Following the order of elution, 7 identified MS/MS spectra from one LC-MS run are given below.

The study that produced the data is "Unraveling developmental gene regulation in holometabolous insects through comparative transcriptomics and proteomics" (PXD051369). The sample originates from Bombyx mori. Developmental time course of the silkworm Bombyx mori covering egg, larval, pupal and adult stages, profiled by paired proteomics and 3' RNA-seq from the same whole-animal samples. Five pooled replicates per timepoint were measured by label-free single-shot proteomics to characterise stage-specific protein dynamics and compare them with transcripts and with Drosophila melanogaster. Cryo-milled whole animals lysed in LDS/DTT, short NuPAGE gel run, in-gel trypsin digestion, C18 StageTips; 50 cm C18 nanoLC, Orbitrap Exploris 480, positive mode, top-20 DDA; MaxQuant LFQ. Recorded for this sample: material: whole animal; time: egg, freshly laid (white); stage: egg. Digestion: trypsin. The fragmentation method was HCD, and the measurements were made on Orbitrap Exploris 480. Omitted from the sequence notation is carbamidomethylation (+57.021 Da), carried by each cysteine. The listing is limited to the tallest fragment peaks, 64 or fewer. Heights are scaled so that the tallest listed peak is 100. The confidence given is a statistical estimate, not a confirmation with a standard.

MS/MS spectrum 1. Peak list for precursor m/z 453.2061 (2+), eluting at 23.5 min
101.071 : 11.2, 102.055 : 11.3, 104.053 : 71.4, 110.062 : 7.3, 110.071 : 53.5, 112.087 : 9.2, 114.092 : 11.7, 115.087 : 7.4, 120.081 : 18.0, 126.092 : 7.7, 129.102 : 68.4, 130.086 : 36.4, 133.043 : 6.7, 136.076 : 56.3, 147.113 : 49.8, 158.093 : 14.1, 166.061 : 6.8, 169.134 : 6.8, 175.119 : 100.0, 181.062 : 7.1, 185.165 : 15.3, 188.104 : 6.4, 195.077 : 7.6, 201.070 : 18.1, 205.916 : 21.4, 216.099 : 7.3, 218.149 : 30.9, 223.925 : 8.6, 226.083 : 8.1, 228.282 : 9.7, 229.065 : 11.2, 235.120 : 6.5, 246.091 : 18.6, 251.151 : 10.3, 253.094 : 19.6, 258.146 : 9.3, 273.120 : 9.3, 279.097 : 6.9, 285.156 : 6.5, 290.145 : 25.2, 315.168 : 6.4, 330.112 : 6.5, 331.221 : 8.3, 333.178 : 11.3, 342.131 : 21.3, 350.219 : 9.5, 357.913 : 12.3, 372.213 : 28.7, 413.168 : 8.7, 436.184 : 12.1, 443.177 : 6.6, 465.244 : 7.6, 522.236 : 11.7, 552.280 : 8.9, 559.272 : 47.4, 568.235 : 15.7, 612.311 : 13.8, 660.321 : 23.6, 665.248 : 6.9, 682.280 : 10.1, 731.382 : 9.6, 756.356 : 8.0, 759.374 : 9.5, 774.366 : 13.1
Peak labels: 147.113: y_1; 218.149: y_2; 333.178: y_3; 559.272: y_5; 660.321: y_6; 774.366: y_7; 246.091: b_2; 129.102: y_1-H2O; 130.086: y_1-NH3; 315.168: y_3-H2O; 756.356: y_7-H2O; 229.065: b_2-NH3; 330.112: b_3-NH3; 342.131: PED internal; 413.168: PEDA internal; 443.177: TPED internal; 102.055: imm(E); 104.053: imm(M)
Rank 1: MNTPEDAK [almost certain, 99%]
Calculated mass: 904.3960 Da
Organism: Bombyx mori
Precursor neutral mass: 904.398 Da
Order taken from the database: P4-E5

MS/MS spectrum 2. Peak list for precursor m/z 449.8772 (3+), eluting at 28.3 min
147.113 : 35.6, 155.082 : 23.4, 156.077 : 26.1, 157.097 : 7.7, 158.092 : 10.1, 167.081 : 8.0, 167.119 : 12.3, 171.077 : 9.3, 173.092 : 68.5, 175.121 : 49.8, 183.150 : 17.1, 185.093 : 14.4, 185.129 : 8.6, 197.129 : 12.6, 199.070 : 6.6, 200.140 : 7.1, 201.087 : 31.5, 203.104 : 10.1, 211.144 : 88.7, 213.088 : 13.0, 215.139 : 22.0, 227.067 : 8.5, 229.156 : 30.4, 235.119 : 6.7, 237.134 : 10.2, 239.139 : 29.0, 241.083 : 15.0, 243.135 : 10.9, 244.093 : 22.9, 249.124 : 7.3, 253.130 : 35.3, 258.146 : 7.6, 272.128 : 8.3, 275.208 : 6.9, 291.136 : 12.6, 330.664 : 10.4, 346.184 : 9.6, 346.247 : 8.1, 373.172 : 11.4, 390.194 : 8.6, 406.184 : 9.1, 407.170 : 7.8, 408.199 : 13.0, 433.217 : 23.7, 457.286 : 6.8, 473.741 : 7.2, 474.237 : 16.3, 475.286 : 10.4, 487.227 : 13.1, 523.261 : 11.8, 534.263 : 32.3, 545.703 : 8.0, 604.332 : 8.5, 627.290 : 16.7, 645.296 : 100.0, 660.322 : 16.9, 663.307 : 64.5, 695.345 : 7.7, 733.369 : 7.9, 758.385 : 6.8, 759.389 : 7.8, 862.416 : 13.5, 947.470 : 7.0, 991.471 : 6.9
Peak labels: 147.113: y_1; 275.208: y_2; 346.247: y_3; 475.286: y_4; 604.332: y_5; 733.369: y_6; 862.416: y_7; 991.471: y_8; 244.093: b_2; 487.227: y_8-H2O 2+; 227.067: b_2-NH3
Rank 1: DQLEEEEEAKK [highly likely, 90%]
Calculated mass: 1346.6202 Da
Precursor neutral mass: 1346.610 Da
Order taken from the database: D1-Q2

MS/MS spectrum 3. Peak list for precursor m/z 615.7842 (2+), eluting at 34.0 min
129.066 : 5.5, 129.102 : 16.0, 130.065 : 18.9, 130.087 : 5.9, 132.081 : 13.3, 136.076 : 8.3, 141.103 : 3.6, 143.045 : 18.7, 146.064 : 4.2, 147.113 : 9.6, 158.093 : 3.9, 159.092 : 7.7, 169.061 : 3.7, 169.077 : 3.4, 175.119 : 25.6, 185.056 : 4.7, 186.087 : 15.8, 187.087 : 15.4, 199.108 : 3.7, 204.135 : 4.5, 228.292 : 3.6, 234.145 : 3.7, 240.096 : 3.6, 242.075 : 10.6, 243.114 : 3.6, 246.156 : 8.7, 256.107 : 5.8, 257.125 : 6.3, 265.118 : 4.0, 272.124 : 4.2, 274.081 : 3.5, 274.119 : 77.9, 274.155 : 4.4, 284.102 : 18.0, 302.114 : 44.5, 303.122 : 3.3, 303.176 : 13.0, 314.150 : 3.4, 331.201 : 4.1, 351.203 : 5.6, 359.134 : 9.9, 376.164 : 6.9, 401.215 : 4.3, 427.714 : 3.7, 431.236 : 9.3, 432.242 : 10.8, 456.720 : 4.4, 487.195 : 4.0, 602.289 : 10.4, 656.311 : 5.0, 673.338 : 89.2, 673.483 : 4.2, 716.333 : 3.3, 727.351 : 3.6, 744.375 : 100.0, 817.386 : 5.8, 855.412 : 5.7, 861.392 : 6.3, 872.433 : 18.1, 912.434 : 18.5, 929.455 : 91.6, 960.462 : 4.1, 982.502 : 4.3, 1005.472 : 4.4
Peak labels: 175.119: y_1; 246.156: y_2; 303.176: y_3; 431.236: y_4; 673.338: y_7; 744.375: y_8; 872.433: y_9; 929.455: y_10; 302.114: b_2; 359.134: b_3; 487.195: b_4; 158.093: y_1-NH3; 656.311: y_7-NH3; 727.351: y_8-NH3; 855.412: y_9-NH3; 912.434: y_10-NH3; 456.720: y_10-NH3 2+; 284.102: b_2-H2O; 274.119: a_2; 129.066: AG internal; 186.087: GQ internal; 257.125: QQ internal; 159.092: imm(W)
Rank 1: DWGQAGGQQGAR [almost certain, 99%]
Calculated mass: 1229.5537 Da
Precursor neutral mass: 1229.554 Da
Order taken from the database: D1-W2, G6-Q8

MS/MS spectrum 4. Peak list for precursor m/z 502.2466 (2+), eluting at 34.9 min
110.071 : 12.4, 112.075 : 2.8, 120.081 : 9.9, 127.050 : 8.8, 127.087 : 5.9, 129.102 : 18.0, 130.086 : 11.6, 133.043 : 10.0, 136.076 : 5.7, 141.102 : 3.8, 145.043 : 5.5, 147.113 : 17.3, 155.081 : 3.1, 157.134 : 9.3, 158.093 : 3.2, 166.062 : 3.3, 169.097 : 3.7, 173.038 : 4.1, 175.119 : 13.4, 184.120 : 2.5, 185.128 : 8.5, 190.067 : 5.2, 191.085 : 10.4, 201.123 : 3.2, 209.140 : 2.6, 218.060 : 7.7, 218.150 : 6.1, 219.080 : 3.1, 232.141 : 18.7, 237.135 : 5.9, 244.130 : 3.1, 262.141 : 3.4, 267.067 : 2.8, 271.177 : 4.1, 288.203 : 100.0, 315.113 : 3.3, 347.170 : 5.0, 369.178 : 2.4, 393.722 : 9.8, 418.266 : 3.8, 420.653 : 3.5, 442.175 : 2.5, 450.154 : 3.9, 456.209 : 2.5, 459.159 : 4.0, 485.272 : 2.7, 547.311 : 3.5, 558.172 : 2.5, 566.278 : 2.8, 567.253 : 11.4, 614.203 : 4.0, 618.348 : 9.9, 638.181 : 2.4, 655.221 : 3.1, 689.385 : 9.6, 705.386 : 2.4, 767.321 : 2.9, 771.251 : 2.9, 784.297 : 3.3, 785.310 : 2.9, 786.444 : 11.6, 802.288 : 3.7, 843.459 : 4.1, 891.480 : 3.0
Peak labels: 147.113: y_1; 218.150: y_2; 418.266: y_4; 547.311: y_5; 618.348: y_6; 689.385: y_7; 786.444: y_8; 393.722: y_8 2+; 843.459: y_9; 218.060: b_2; 315.113: b_3; 129.102: y_1-H2O; 130.086: y_1-NH3; 201.123: y_2-NH3; 133.043: a_1; 190.067: a_2; 369.178: PAAE internal; 456.209: PAAES internal
Rank 1: CGPAAESIAK [almost certain, 99%]
Calculated mass: 1002.4804 Da
Organism: Bombyx mori
Precursor neutral mass: 1002.479 Da
Order taken from the database: S7-I8

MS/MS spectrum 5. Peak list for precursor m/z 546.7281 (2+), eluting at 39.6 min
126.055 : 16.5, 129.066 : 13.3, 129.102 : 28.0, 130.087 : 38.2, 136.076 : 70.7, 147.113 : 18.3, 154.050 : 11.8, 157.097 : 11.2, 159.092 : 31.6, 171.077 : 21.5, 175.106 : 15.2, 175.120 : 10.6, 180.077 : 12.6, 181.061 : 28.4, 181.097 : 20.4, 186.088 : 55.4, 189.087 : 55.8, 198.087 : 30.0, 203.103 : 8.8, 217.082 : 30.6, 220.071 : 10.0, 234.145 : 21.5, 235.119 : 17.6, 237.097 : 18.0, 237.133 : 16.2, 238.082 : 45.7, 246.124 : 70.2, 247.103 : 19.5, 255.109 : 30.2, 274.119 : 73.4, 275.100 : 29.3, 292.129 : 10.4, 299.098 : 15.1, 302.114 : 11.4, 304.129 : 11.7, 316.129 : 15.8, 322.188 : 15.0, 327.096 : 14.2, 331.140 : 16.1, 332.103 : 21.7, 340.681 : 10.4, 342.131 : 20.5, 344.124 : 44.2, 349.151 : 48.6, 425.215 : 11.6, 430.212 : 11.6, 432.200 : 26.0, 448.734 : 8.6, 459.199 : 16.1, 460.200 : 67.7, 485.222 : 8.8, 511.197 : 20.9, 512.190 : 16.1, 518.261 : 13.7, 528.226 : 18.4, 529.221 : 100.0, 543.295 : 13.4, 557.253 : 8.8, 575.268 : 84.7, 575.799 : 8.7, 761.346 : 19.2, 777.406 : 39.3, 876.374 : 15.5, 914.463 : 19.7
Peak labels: 147.113: y_1; 234.145: y_2; 575.268: y_5; 761.346: y_6; 876.374: y_7; 217.082: b_2; 129.102: y_1-H2O; 130.087: y_1-NH3; 460.200: y_4-H2O; 557.253: y_5-H2O; 189.087: a_2; 342.131: PED internal; 159.092: imm(W)
Rank 1: SEDWPEDSK [almost certain, 98%]
Calculated mass: 1091.4407 Da
Organism: Bombyx mori
Precursor neutral mass: 1091.442 Da
Order taken from the database: S1-E2, P5-D7

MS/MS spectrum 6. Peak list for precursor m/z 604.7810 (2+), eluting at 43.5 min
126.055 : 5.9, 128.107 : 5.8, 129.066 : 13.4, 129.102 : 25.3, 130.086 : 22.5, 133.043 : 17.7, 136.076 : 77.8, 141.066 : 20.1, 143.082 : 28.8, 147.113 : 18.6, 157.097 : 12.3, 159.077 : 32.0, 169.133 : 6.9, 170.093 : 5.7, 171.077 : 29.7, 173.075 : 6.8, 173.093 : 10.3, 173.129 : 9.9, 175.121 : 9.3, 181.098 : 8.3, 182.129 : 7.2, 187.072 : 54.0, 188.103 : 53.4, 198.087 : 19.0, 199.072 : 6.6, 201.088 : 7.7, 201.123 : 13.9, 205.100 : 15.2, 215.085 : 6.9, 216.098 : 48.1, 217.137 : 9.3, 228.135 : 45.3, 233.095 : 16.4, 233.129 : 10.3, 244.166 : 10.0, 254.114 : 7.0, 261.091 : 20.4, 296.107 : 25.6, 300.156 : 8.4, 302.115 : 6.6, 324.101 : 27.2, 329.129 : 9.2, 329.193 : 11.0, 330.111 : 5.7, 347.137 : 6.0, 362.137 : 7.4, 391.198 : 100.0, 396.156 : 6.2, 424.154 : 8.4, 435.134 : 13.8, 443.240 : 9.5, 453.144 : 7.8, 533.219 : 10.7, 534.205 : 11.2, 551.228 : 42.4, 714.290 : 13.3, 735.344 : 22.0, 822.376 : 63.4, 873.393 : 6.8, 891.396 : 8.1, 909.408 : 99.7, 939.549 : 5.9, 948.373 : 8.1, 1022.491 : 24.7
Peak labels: 175.121: y_1; 329.193: y_3; 443.240: y_4; 735.344: y_6; 822.376: y_7; 909.408: y_8; 1022.491: y_9; 187.072: b_2; 300.156: b_3; 891.396: y_8-H2O; 159.077: a_2; 136.076: imm(Y)
Rank 1: GELSSEYNGPR [almost certain, 99%]
Calculated mass: 1207.5469 Da
Organism: Bombyx mori
Precursor neutral mass: 1207.547 Da
Order taken from the database: G1-E2, E6-Y7, G9-P10

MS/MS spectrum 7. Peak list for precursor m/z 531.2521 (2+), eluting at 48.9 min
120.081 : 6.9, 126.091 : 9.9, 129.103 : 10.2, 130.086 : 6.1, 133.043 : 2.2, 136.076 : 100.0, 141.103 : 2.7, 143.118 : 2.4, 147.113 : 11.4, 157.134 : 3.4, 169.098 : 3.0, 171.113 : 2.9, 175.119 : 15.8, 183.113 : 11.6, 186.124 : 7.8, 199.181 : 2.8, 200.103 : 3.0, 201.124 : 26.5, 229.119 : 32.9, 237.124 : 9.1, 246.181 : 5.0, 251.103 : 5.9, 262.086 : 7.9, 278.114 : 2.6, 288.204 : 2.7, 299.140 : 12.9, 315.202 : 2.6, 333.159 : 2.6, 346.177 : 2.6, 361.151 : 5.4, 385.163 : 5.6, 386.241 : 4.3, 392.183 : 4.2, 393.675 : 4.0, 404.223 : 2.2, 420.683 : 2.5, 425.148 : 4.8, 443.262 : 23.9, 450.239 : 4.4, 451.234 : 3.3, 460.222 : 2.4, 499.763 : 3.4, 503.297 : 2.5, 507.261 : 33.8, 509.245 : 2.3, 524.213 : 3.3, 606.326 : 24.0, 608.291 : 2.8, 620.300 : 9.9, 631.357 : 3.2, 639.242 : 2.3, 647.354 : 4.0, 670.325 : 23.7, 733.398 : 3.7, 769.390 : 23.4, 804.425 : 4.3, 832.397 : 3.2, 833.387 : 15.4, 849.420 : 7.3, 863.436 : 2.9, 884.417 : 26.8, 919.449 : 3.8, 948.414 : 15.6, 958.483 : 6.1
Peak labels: 147.113: y_1; 246.181: y_2; 450.239: y_4; 507.261: y_5; 670.325: y_6; 833.387: y_7; 948.414: y_8; 229.119: b_2; 392.183: b_3; 129.103: y_1-H2O; 130.086: y_1-NH3; 386.241: y_4-CH4SO; 443.262: y_5-CH4SO; 606.326: y_6-CH4SO; 769.390: y_7-CH4SO; 884.417: y_8-CH4SO; 201.124: a_2; 262.086: GGM[+15.9949] internal; 278.114: YGG internal; 425.148: YGGM[+15.9949] internal; 136.076: imm(Y)
Rank 1: IDYYGGM[+15.9949]VK [almost certain, 99%]
Calculated mass: 1060.4899 Da
Precursor neutral mass: 1060.490 Da
Order taken from the database: G6-M7